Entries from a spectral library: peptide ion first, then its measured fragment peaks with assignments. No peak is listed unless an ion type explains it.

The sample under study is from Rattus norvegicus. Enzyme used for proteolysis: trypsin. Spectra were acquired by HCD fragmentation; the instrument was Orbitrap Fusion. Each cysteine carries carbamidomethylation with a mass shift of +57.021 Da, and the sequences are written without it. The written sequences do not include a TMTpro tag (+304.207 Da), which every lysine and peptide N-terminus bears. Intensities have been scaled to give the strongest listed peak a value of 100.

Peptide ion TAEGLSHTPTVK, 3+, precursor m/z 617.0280
171.113 (10) = internal-GL
173.129 (3) = internal-LS-CO
181.097 (6) = internal-TP-H2O
197.103 (18) = internal-SH-CO
199.108 (10) = internal-TP
201.124 (3) = internal-LS
207.088 (4) = internal-SH-H2O
211.119 (4) = internal-HT-CO
221.103 (3) = internal-HT-H2O
225.098 (19) = internal-SH
239.114 (19) = internal-HT
305.214 (22) = intact tag
308.135 (4) = internal-SHT-H2O
326.146 (9) = internal-SHT
374.748 (9) = y4^2
378.267 (3) = a1
406.262 (16) = b1
449.304 (3) = a2
451.320 (100) = y1
477.299 (14) = b2
484.796 (8) = y6-H2O^2
491.768 (17) = b7-H2O^2
500.773 (22) = b7^2
542.291 (5) = b8-H2O^2
550.388 (34) = y2
551.297 (15) = b8^2
551.798 (16) = b8^2 iso1
578.347 (4) = a3
606.342 (22) = b3
611.024 (9) = prec-H2O^3
633.426 (3) = y3-H2O
651.436 (25) = y3
663.363 (62) = b4
730.479 (7) = y4-H2O
748.452 (16) = a5
748.489 (97) = y4
776.448 (49) = b5
835.485 (9) = a6
845.469 (41) = b6-H2O
849.536 (9) = y5
863.479 (70) = b6
1000.539 (3) = b7
Match probability: 99%

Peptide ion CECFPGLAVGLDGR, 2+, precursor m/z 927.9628
120.081 (6) = Imm-F
155.081 (9) = internal-PG
157.108 (3) = y1-H2O
158.092 (8) = y1-NH3
175.119 (16) = y1
215.114 (9) = y2-NH3
228.135 (5) = internal-AVG
232.140 (100) = y2
268.165 (7) = internal-PGL
305.214 (26) = intact tag
330.141 (6) = y3-NH3
339.203 (10) = internal-PGLA
347.167 (8) = y3
420.241 (12) = y9-H2O^2
437.250 (5) = a1
438.271 (3) = internal-PGLAV
465.244 (15) = b1
517.272 (11) = y5
566.292 (9) = a2
594.287 (7) = b2
616.342 (6) = y6
687.378 (5) = y7
726.322 (10) = a3
754.317 (18) = b3
857.480 (5) = y9
873.391 (14) = a4
901.385 (28) = b4
919.447 (3) = prec-NH3^2
937.510 (3) = y10-NH3
954.534 (25) = y10
1055.456 (10) = b6
1101.603 (9) = y11
1168.544 (9) = b7
1239.586 (5) = b8
1261.634 (11) = y12
1372.656 (5) = y13-H2O
1390.675 (9) = y13
Match probability: 99%